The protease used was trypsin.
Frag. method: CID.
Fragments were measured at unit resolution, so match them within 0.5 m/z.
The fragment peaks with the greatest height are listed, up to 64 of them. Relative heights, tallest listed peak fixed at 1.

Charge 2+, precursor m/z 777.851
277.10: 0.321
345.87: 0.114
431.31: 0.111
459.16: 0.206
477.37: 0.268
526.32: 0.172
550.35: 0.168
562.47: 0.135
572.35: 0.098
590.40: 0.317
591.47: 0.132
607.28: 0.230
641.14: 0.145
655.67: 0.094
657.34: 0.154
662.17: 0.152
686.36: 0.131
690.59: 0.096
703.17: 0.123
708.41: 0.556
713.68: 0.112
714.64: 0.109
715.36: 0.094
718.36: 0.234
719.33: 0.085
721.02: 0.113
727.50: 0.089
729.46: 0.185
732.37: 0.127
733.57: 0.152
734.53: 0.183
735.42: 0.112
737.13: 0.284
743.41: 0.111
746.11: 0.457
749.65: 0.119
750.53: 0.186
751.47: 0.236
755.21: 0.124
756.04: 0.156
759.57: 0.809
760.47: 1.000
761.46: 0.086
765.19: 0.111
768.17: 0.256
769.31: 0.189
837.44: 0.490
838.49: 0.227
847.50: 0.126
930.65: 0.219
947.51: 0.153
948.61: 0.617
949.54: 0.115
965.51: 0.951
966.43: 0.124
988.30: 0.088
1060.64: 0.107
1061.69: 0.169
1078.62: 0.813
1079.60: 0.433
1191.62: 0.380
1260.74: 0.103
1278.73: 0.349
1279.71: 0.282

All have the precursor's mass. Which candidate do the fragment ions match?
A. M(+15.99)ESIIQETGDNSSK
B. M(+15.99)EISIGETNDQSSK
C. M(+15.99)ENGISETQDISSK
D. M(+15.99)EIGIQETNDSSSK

Option A, M(+15.99)ESIIQETGDNSSK. b and y ion matches: 14 for A, 6 for B, 2 for C and 2 for D.

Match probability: 0.99
Peak identities: 277.10 b2 | 477.37 b4 | 550.35 y5 | 562.47 a5 | 572.35 b5-H2O | 590.40 b5 | 591.47 b5 isotope | 607.28 y6 | 708.41 y7 | 718.36 b6 | 719.33 b6 isotope | 837.44 y8 | 838.49 y8 isotope | 847.50 b7 | 947.51 y9-H2O | 948.61 b8 | 949.54 b8 isotope | 965.51 y9 | 966.43 y9 isotope | 1078.62 y10 | 1079.60 y10 isotope | 1191.62 y11 | 1260.74 y12-H2O | 1278.73 y12 | 1279.71 y12 isotope